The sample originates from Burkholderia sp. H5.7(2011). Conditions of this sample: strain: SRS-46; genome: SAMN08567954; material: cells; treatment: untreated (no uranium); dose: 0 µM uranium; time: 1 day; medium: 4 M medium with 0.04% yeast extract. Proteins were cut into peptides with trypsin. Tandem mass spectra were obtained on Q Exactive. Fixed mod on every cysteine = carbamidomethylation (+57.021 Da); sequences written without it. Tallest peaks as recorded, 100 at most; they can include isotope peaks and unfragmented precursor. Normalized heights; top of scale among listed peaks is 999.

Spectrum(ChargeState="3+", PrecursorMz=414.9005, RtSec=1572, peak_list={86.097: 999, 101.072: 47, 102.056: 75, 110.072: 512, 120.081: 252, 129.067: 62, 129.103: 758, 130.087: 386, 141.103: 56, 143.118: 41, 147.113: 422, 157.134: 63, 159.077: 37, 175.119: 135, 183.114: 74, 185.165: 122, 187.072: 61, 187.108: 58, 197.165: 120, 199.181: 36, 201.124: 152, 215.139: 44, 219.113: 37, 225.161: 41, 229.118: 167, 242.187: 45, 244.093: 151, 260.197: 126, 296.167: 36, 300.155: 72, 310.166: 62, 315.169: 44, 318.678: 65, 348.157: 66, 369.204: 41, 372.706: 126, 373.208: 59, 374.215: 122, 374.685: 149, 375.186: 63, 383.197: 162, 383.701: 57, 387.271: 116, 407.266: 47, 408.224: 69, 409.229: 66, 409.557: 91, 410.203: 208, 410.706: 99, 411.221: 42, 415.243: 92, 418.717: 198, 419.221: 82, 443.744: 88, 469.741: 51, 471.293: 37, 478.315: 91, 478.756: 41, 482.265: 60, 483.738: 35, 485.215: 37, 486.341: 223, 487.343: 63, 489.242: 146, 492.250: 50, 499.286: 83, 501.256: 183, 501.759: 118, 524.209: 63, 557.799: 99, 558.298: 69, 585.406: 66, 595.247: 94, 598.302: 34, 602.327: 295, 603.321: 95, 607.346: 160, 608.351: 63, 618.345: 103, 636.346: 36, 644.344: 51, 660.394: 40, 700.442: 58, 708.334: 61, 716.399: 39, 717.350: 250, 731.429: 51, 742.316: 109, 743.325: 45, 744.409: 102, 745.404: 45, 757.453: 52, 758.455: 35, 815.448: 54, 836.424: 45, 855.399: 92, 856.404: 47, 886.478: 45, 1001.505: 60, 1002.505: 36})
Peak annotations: no ion series assigned
Likeliest peptide: unknown
Neutral mass: 1241.680 Da